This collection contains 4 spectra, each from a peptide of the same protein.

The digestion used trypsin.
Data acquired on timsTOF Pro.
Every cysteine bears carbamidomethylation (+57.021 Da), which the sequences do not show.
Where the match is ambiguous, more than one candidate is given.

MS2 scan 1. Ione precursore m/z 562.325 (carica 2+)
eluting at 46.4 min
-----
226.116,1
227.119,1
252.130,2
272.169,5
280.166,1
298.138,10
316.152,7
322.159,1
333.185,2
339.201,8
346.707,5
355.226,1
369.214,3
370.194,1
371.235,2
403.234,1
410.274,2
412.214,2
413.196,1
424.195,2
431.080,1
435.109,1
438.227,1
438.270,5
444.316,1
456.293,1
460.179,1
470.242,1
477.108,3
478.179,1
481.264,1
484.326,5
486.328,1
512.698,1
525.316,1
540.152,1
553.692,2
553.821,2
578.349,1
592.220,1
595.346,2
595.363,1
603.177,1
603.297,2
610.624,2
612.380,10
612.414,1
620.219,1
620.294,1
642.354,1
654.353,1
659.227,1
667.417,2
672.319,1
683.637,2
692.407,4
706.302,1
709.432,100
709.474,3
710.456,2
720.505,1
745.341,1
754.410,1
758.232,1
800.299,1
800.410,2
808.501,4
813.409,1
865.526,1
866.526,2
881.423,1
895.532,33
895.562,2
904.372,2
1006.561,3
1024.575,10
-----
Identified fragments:
226.116 internal-PQ
272.169 y2
298.138 b3-18
316.152 b3
339.201 internal-PQL
346.707 y6-17^2+
355.226 y6^2+
371.235 y3
438.270 internal-VPQL
484.326 y4
553.821 precursor-17^2+
595.363 y5-17
612.380 y5
692.407 y6-17
709.432 y6
808.501 y7
895.532 y8
1006.561 y9-18
1024.575 y9
Rank 1: VESVPQLVPR (0.99)

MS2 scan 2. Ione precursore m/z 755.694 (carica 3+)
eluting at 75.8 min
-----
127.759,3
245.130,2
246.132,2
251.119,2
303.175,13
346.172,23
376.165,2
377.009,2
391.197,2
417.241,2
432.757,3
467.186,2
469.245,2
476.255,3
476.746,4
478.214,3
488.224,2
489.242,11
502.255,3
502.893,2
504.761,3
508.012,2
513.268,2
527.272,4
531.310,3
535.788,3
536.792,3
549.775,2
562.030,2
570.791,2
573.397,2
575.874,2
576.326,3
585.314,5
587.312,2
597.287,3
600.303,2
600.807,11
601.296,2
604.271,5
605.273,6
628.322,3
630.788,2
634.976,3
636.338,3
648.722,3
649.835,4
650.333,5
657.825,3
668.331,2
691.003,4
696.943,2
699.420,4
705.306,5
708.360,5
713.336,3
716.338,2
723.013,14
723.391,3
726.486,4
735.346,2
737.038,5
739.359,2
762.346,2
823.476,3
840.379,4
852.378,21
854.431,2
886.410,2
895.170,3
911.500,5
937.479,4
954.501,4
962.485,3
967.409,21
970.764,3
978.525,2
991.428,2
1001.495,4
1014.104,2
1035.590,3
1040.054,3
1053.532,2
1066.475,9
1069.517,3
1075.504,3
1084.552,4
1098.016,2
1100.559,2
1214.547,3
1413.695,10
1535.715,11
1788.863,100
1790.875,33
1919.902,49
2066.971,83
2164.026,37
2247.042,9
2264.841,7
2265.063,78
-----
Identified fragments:
245.130 internal-PF
303.175 y2
346.172 b3
376.165 internal-PFM
489.242 y4
576.326 internal-PRPPQ
600.303 b10^2+
604.271 y5
649.835 b11^2+
650.333 b11^2+ isotope
705.306 y6
713.336 b6-17
723.391 internal-PRPPQF
852.378 y7
886.410 y15-17^2+
967.409 y8
1066.475 y9
1413.695 b12
1535.715 y13
1788.863 y15
1919.902 y16
2066.971 y17
2164.026 y18
2265.063 precursor
Rank 1: TPFMPRPPQFVDFTDADQR (0.99)

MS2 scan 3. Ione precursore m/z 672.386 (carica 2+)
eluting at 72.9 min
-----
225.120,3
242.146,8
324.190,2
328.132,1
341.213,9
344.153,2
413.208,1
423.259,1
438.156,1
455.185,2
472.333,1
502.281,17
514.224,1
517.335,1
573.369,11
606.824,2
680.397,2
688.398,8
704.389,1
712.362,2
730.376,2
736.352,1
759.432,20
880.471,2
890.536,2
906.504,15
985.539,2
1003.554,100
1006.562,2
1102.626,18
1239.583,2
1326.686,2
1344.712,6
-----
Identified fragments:
225.120 b2-17
242.146 b2
324.190 b3-17
341.213 b3
502.281 y9^2+
573.369 y5
688.398 y6
759.432 y7
906.504 y8
985.539 y9-18
1003.554 y9
1102.626 y10
Rank 1: LQVPFADTVVVR (0.99)

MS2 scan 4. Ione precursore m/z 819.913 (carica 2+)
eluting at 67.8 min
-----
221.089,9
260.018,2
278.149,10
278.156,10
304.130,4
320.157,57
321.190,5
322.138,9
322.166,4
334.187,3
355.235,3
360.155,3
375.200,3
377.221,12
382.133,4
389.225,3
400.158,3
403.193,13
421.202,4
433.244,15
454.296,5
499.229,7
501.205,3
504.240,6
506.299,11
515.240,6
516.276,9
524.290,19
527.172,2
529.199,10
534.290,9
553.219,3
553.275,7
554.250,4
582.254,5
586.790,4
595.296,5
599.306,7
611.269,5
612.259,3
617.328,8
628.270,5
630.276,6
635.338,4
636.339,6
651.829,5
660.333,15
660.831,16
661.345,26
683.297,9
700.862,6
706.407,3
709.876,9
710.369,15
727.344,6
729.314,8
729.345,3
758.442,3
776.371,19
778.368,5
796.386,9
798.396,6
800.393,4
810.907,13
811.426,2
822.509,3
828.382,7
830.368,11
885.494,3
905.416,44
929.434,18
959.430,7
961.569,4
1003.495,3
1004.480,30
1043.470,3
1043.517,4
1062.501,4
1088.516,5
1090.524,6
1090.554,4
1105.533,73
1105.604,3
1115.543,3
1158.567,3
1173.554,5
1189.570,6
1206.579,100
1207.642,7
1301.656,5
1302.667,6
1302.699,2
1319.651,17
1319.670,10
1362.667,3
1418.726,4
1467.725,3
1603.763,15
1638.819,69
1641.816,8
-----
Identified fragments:
221.089 b2
278.156 y2
320.157 b3
377.221 y3
382.133 internal-EDH
400.158 internal-DHF
433.244 b4
499.229 internal-DHFV
506.299 a5
515.240 internal-HFVM
516.276 b5-18
524.290 y4
529.199 internal-EDHF
534.290 b5
553.275 y9^2+
617.328 b6-18
635.338 b6
651.829 y11-17^2+
660.333 y11^2+
660.831 y11^2+ isotope
661.345 y5
700.862 y12-18^2+
709.876 y12^2+
776.371 y6
810.907 precursor-18^2+
905.416 y7
1004.480 y8
1088.516 y9-17
1105.533 y9
1115.543 b10
1189.570 y10-17
1206.579 y10
1301.656 y11-18
1302.667 y11-18 isotope
1319.670 y11
1418.726 y12
1638.819 precursor
Rank 1: GYVLTTVEDHFVMK (0.99)

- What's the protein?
  Zona pellucida sperm-binding protein 2-like (LOC109044961, A0A9R0ALT4, Cyprinus carpio).

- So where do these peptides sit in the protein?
  GYVLTTVEDHFVMK (333-346), TPFMPRPPQFVDFTDADQR (397-415), LQVPFADTVVVR (466-477), VESVPQLVPR (637-646).

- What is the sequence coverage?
  Coverage by residue: 55 of 928 (6%).